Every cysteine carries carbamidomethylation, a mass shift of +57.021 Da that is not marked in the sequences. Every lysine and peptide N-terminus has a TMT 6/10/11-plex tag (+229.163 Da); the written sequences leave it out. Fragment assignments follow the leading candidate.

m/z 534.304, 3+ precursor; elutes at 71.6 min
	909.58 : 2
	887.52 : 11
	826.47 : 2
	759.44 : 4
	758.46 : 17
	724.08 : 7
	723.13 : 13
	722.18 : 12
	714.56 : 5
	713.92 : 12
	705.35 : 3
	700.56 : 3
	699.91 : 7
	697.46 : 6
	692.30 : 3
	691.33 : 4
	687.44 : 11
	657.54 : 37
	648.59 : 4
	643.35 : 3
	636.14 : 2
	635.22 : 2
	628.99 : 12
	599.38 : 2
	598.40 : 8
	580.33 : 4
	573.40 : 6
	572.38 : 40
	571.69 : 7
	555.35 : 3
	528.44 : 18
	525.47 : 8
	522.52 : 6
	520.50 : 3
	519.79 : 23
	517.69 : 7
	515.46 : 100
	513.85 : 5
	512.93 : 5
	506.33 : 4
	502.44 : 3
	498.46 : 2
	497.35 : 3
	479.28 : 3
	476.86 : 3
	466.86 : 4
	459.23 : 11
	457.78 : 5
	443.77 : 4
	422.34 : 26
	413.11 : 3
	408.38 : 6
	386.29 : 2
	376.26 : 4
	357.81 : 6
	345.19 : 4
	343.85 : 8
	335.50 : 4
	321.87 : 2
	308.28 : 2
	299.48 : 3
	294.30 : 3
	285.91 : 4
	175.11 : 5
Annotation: y1 175.11, y3 345.19, y4 459.23, y5 572.38, y6 687.44, y7 758.46, y8 887.52, b1 386.29, b4 714.56, b5++ 422.34, b6++ 457.78, b7++ 515.46, b9++ 628.99, b10++ 657.54, b11++ 713.92, y5-NH3 555.35, b2-NH3 497.35, b3-NH3 598.40, b4-NH3 697.46, b5-NH3 826.47, parent-H2O+++ 528.44, y5 isotope 573.40, y7 isotope 759.44
Call: RQTVEADINGLR
Assignment confidence: secure, 99%
Runners-up: -
PTMs: only the fixed ones
Molecular formula: C64[13C]4H118N21[15N]O22
Theoretical neutral mass: 1599.8896 Da
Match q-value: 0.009
Protein: Keratin, type I cytoskeletal 12 (Krt12, Q64291)
Organism: Mus musculus
Measured neutral mass: 1599.890 Da
Order taken from the database: Q2-V4

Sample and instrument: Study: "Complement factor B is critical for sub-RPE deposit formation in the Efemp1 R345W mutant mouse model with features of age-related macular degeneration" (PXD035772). The sample was obtained from Mus musculus. Protease used: trypsin. The measurements used Orbitrap Fusion Lumos as the mass spectrometer and CID for fragmentation. Expect fragment mass errors of up to 0.5 m/z.